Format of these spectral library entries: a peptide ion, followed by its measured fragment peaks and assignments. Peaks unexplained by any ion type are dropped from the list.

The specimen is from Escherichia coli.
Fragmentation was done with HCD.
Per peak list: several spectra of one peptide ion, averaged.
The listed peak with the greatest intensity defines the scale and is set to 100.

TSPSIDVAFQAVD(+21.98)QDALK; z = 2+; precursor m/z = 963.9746
101.071 16 imm. Q
120.081 29 imm. F
129.102 58 y1-H2O
130.086 53 y1-NH3
147.113 97 y1
161.092 45 a2
173.129 11 int. SI-CO
189.087 28 b2
201.123 14 int. SI
244.093 28 int. QD
260.197 42 y2
268.130 12 b3-H2O
280.166 27 int. PSI-H2O
298.177 13 int. PSI
315.131 11 int. QDA
331.234 28 y3
355.162 20 b4-H2O
373.173 11 b4
413.203 100 int. PSID
512.271 13 int. PSIDV
574.323 14 y5
711.328 13 y6
869.936 17 y16(2+)
881.427 21 y8
1009.495 15 y9
1156.562 34 y10
1227.599 58 y11
1326.666 35 y12
1353.629 27 b13
1441.694 48 y13
1554.787 14 y14
1596.718 33 b15
1641.808 19 y15
1738.869 14 y16
Assignment confidence: 99%

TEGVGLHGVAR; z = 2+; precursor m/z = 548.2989
86.097 82 imm. L/I
102.055 18 imm. E
110.072 67 imm. H
112.087 12 imm. R-NH3
158.092 12 y1-NH3
159.077 12 int. EG-CO
175.119 61 y1
187.071 11 int. EG
203.103 84 a2
214.119 9 int. GVG
223.155 53 int. LH-CO
231.098 63 b2
246.156 14 y2
251.150 29 int. LH
270.109 9 b3-H2O
270.156 29 y5(2+)
288.119 71 b3
345.224 13 y3
355.209 24 y7(2+)
402.246 52 y4
433.254 37 y9(2+)
539.305 70 y5
652.389 18 y6
709.410 100 y7
808.481 13 y8
865.501 74 y9
Assignment confidence: 99%

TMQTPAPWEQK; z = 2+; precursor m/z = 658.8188
101.071 100 imm. Q
102.055 11 imm. E
104.053 21 imm. M
129.102 55 y1-H2O
130.086 24 y1-NH3
147.113 39 y1
159.092 11 imm. W
205.100 82 a2
233.095 25 b2
257.162 14 y2-H2O
258.144 25 y2-NH3
275.171 18 y2
361.153 16 b3
386.203 25 y3-H2O
404.213 12 y3
413.181 37 int. PWE
541.239 17 b5-H2O
590.295 11 y4
687.345 74 y5
758.380 11 y6
855.434 45 y7
956.482 13 y8
Assignment confidence: 99%

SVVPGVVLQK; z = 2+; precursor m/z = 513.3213
129.102 42 y1-H2O
130.086 7 y1-NH3
147.113 13 y1
155.082 11 int. PG
159.113 83 a2
169.097 4 b2-H2O
169.134 5 int. VP-CO
185.165 5 int. VL-CO
187.108 100 b2
197.128 4 int. VP
213.160 5 int. VL
242.150 5 int. LQ
256.165 3 int. GVV
257.160 4 y2-H2O
258.144 8 y2-NH3
275.170 5 y2
286.176 8 b3
370.737 65 y7(2+)
383.232 4 b4
388.256 15 y3
466.303 13 int. PGVVL
487.326 9 y4
586.391 3 y5
594.362 10 int. PGVVLQ
643.414 20 y6
740.468 64 y7
Assignment confidence: 99%